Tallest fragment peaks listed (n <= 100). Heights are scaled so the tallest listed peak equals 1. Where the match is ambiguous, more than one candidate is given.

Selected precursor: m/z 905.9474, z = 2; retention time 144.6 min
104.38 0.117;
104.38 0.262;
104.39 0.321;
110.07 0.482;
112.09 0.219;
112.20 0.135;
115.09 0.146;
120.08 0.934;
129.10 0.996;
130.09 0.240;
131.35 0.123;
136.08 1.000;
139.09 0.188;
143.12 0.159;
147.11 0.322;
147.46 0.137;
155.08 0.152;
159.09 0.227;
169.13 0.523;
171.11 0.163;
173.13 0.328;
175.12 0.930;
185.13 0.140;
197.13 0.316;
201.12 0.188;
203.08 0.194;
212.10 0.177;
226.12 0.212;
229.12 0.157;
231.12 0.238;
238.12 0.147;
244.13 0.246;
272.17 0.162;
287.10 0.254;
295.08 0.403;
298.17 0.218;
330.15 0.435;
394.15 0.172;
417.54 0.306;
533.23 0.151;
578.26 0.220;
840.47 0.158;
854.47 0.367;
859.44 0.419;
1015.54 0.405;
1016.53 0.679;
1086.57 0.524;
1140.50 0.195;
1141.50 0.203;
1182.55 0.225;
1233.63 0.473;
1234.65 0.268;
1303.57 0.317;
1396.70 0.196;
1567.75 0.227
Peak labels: [(175.12, "y1"), (272.17, "y2"), (859.44, "y7"), (1015.54, "y9"), (1086.57, "y10"), (1233.63, "y11"), (1396.70, "y12"), (1567.75, "y14"), (244.13, "b2"), (578.26, "b5"), (226.12, "b2-H2O"), (287.10, "int(DNG)"), (112.09, "imm. R-NH3"), (120.08, "imm. F"), (136.08, "imm. Y"), (159.09, "imm. W")]
Potential peptides:
  KDNGYFAGVTWQATPR - very strong
Monoisotopic mass: 1809.8798 Da; Precursor mass error: +0.2 ppm; Protein: Gram-negative porin (L490_4375, A0ABR4RQ63); Measured neutral mass: 1809.880 Da

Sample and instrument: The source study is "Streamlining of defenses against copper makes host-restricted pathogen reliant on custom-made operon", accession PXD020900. Sample origin: Bordetella bronchiseptica. The sample: material: cells; medium: Stainer-Scholte medium. Proteins were proteolysed with trypsin. Tandem mass spectra were obtained on Q Exactive.